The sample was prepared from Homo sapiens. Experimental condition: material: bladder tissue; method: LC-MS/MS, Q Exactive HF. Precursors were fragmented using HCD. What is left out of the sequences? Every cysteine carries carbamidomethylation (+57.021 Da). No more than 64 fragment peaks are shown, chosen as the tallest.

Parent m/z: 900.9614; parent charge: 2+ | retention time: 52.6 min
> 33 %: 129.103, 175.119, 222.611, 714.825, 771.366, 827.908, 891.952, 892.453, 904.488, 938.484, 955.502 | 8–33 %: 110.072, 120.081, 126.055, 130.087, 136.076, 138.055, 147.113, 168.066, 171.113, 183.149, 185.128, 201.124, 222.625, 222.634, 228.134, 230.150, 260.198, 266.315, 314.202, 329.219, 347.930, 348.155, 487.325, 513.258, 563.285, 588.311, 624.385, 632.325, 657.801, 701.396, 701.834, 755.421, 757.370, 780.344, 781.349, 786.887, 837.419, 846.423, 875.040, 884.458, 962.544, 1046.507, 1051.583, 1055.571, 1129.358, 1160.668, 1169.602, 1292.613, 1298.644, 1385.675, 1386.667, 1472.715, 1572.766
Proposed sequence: KTVSSEDVAEMHNILK, probability 0.99
Molecular formula: C76H129N21O27S | Calculated mass: 1799.9087 Da | Share of listed intensity explained: 58% | Cleavages seen: 13 of 15 | Protein's organism: Homo sapiens | Precursor neutral mass: 1799.908 Da | Residues whose order the peaks leave open: K1-T2, D7-V8
Interpreted peaks: imm. H at 110.07 | y1-H2O at 129.10 | y1-NH3 at 130.09 | y1 at 147.11 | VA internal at 171.11 | TV internal at 201.12 | NI internal at 228.13 | b2 at 230.15 | y2 at 260.20 | b3 at 329.22 | y4 at 487.33 | y5 at 624.39 | b6 at 632.33 | b12++ at 657.80 | b13++ at 714.83 | y6 at 755.42 | b14++ at 771.37 | b15++ at 827.91 | b8 at 846.42 | y7 at 884.46 | parent-H2O++ at 891.95 | parent-NH3++ at 892.45 | y8-NH3 at 938.48 | y8 at 955.50 | b10 at 1046.51 | y10 at 1169.60 | y11 at 1298.64 | y12 at 1385.68 | y12 isotope at 1386.67 | y13 at 1472.72